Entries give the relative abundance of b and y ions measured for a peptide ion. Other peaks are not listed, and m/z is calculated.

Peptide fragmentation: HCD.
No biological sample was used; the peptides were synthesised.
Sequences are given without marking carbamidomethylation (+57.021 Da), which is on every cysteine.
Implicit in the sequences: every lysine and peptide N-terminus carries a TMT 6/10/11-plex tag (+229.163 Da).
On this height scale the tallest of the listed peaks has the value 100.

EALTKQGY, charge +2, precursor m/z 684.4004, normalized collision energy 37
1. 182.081: 15 [y1]
2. 359.213: 100 [b1]
3. 430.250: 99 [b2]
4. 501.323: 49 [b5^2]
5. 543.334: 87 [b3]
6. 565.353: 55 [b6^2]
7. 593.863: 33 [b7^2]
8. 644.382: 70 [b4]
9. 724.419: 53 [y4]
10. 825.467: 83 [y5]
11. 938.551: 42 [y6]
12. 1009.588: 91 [y7]

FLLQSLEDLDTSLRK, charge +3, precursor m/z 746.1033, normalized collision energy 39
1. 266.692: 2 [y2^2]
2. 323.234: 3 [y3^2]
3. 366.750: 4 [y4^2]
4. 376.276: 21 [y1]
5. 377.239: 38 [b1]
6. 417.274: 100 [y5^2]
7. 474.787: 4 [y6^2]
8. 490.323: 34 [b2]
9. 531.329: 47 [y7^2]
10. 588.843: 9 [y8^2]
11. 603.407: 23 [b3]
12. 653.364: 2 [y9^2]
13. 709.906: 2 [y10^2]
14. 731.465: 17 [b4]
15. 753.422: 8 [y11^2]
16. 817.452: 5 [y12^2]
17. 818.497: 12 [b5]
18. 833.541: 7 [y5]
19. 873.994: 6 [y13^2]
20. 930.536: 4 [y14^2]
21. 948.568: 2 [y6]
22. 1060.624: 3 [b7]
23. 1061.652: 5 [y7]
24. 1175.651: 8 [b8]
25. 1176.679: 10 [y8]
26. 1288.735: 1 [b9]
27. 1305.721: 2 [y9]
28. 1403.762: 3 [b10]
29. 1505.837: 1 [y11]

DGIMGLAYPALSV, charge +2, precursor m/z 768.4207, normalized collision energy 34
1. 118.086: 2 [y1]
2. 205.118: 13 [y2]
3. 318.202: 5 [y3]
4. 345.197: 4 [b1]
5. 402.219: 2 [b2]
6. 486.292: 22 [y5]
7. 515.303: 11 [b3]
8. 646.343: 10 [b4]
9. 649.356: 3 [y6]
10. 703.365: 30 [b5]
11. 816.449: 39 [b6]
12. 887.486: 100 [b7]
13. 1050.549: 64 [b8]
14. 1147.602: 1 [b9]
15. 1218.639: 10 [b10]

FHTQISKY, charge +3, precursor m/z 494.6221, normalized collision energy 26
1. 182.081: 10 [y1]
2. 257.652: 6 [b2^2]
3. 308.176: 13 [b3^2]
4. 372.206: 59 [b4^2]
5. 377.239: 4 [b1]
6. 428.748: 19 [b5^2]
7. 434.260: 32 [y5^2]
8. 472.264: 10 [b6^2]
9. 484.784: 2 [y6^2]
10. 514.298: 35 [b2]
11. 539.339: 41 [y2]
12. 615.345: 15 [b3]
13. 626.371: 100 [y3]
14. 739.455: 68 [y4]
15. 743.404: 12 [b4]
16. 867.514: 9 [y5]

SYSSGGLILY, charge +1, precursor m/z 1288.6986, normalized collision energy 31
1. 317.202: 9 [b1]
2. 480.266: 11 [b2]
3. 567.298: 15 [b3]
4. 654.330: 12 [b4]
5. 711.351: 12 [b5]
6. 768.373: 50 [b6]
7. 881.457: 100 [b7]
8. 994.541: 78 [b8]
9. 1107.625: 35 [b9]

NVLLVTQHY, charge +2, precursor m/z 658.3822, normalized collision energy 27
1. 319.140: 76 [y2]
2. 344.213: 6 [b1]
3. 443.282: 8 [b2]
4. 447.199: 5 [y3]
5. 548.246: 20 [y4]
6. 556.366: 23 [b3]
7. 567.845: 100 [b8^2]
8. 647.315: 11 [y5]
9. 669.450: 58 [b4]
10. 760.399: 6 [y6]
11. 768.518: 65 [b5]
12. 869.566: 46 [b6]
13. 997.624: 93 [b7]

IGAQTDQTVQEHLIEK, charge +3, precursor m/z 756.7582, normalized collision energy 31
1. 343.254: 13 [b1]
2. 376.276: 50 [y1]
3. 400.276: 5 [b2]
4. 434.776: 36 [y5^2]
5. 471.313: 6 [b3]
6. 499.298: 8 [y6^2]
7. 505.318: 51 [y2]
8. 563.327: 24 [y7^2]
9. 599.371: 14 [b4]
10. 612.861: 6 [y8^2]
11. 618.402: 100 [y3]
12. 663.385: 6 [y9^2]
13. 700.419: 8 [b5]
14. 727.414: 10 [y10^2]
15. 731.486: 67 [y4]
16. 769.394: 60 [b12^2]
17. 815.446: 28 [b6]
18. 825.936: 29 [b13^2]
19. 868.545: 27 [y5]
20. 882.478: 11 [b14^2]
21. 943.505: 12 [b7]
22. 946.999: 5 [b15^2]
23. 963.510: 6 [y15^2]
24. 997.588: 12 [y6]
25. 1044.552: 15 [b8]
26. 1125.646: 10 [y7]
27. 1143.621: 12 [b9]
28. 1224.715: 2 [y8]
29. 1271.679: 6 [b10]
30. 1400.722: 11 [b11]

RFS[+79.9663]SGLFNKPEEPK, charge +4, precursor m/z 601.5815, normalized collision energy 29
1. 193.639: 6 [b1^2]
2. 237.168: 9 [y2^2]
3. 301.689: 74 [y3^2]
4. 350.673: 38 [b3^2]
5. 376.276: 63 [y1]
6. 414.737: 24 [y5^2]
7. 422.699: 42 [b5^2]
8. 473.328: 89 [y2]
9. 479.241: 72 [b6^2]
10. 525.953: 73 [b9^3]
11. 552.776: 25 [b7^2]
12. 568.663: 53 [y11^3]
13. 593.366: 43 [y6^2]
14. 609.797: 15 [b8^2]
15. 644.332: 39 [b12^3]
16. 650.387: 70 [y7^2]
17. 723.922: 100 [y8^2]
18. 731.414: 14 [y4]
19. 780.464: 16 [y9^2]
20. 808.974: 33 [y10^2]
21. 828.466: 54 [y5]
22. 852.490: 46 [y11^2]

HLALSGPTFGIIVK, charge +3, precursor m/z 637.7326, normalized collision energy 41
1. 240.660: 7 [b2^2]
2. 276.179: 12 [b3^2]
3. 332.721: 7 [b4^2]
4. 367.229: 49 [b1]
5. 376.276: 83 [y1]
6. 404.748: 13 [b6^2]
7. 453.274: 8 [b7^2]
8. 475.344: 100 [y2]
9. 480.313: 42 [b2]
10. 503.798: 7 [b8^2]
11. 551.350: 73 [b3]
12. 552.355: 15 [y8^2]
13. 577.332: 1 [b9^2]
14. 588.428: 72 [y3]
15. 605.843: 4 [b10^2]
16. 664.434: 47 [b4]
17. 701.512: 10 [y4]
18. 751.466: 28 [b5]
19. 758.534: 26 [y5]
20. 808.488: 35 [b6]
21. 905.602: 5 [y6]
22. 1006.588: 5 [b8]
23. 1153.657: 1 [b9]
24. 1210.678: 6 [b10]

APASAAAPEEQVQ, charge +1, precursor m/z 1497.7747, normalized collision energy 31
1. 147.076: 2 [y1]
2. 246.145: 3 [y2]
3. 301.207: 30 [b1]
4. 374.203: 2 [y3]
5. 398.260: 3 [b2]
6. 469.297: 9 [b3]
7. 503.246: 1 [y4]
8. 556.329: 17 [b4]
9. 627.366: 32 [b5]
10. 698.403: 70 [b6]
11. 729.341: 26 [y6]
12. 769.441: 100 [b7]
13. 800.378: 7 [y7]
14. 866.493: 1 [b8]
15. 871.416: 1 [y8]
16. 995.536: 10 [b9]
17. 1124.578: 12 [b10]
18. 1197.575: 8 [y12]
19. 1252.637: 17 [b11]
20. 1351.706: 12 [b12]

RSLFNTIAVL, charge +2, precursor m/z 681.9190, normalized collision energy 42
1. 132.102: 5 [y1]
2. 231.170: 12 [y2]
3. 302.207: 1 [y3]
4. 386.271: 5 [b1]
5. 424.253: 43 [b5^2]
6. 473.303: 2 [b2]
7. 474.777: 100 [b6^2]
8. 531.319: 39 [b7^2]
9. 566.837: 24 [b8^2]
10. 586.387: 2 [b3]
11. 733.456: 6 [b4]
12. 847.499: 14 [b5]
13. 948.546: 25 [b6]
14. 1061.630: 7 [b7]
15. 1132.668: 8 [b8]

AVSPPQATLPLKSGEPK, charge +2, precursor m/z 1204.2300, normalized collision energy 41
1. 301.207: 100 [b1]
2. 376.276: 12 [y1]
3. 400.276: 56 [b2]
4. 473.328: 52 [y2]
5. 487.308: 38 [b3]
6. 584.361: 5 [b4]
7. 602.371: 2 [y3]
8. 657.413: 2 [y8^2]
9. 659.393: 5 [y4]
10. 746.425: 9 [y5]
11. 809.472: 6 [b6]
12. 880.509: 5 [b7]
13. 981.557: 4 [b8]
14. 1094.641: 1 [b9]
15. 1103.682: 4 [y6]
16. 1216.767: 2 [y7]
17. 1313.819: 9 [y8]

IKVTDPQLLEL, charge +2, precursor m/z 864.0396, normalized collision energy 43
1. 132.102: 2 [y1]
2. 343.254: 6 [b1]
3. 508.331: 100 [b5^2]
4. 556.858: 7 [b6^2]
5. 620.887: 21 [b7^2]
6. 677.429: 2 [b8^2]
7. 700.512: 4 [b2]
8. 799.581: 2 [b3]
9. 900.628: 1 [b4]
10. 1015.655: 8 [b5]
11. 1240.767: 1 [b7]

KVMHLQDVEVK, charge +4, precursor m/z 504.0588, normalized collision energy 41
1. 294.218: 3 [b1^2]
2. 318.870: 5 [b4^3]
3. 343.752: 14 [b2^2]
4. 356.565: 1 [b5^3]
5. 376.276: 48 [y1]
6. 399.251: 8 [b6^3]
7. 409.272: 59 [b3^2]
8. 437.593: 22 [b7^3]
9. 475.344: 34 [y2]
10. 477.802: 100 [b4^2]
11. 534.344: 19 [b5^2]
12. 587.428: 4 [b1]
13. 598.373: 6 [b6^2]
14. 604.387: 26 [y3]
15. 655.886: 24 [b7^2]
16. 686.497: 4 [b2]
17. 703.455: 7 [y4]
18. 769.942: 1 [b9^2]
19. 817.537: 8 [b3]
20. 818.482: 8 [y5]
21. 819.476: 3 [b10^2]
22. 946.541: 1 [y6]
23. 954.596: 1 [b4]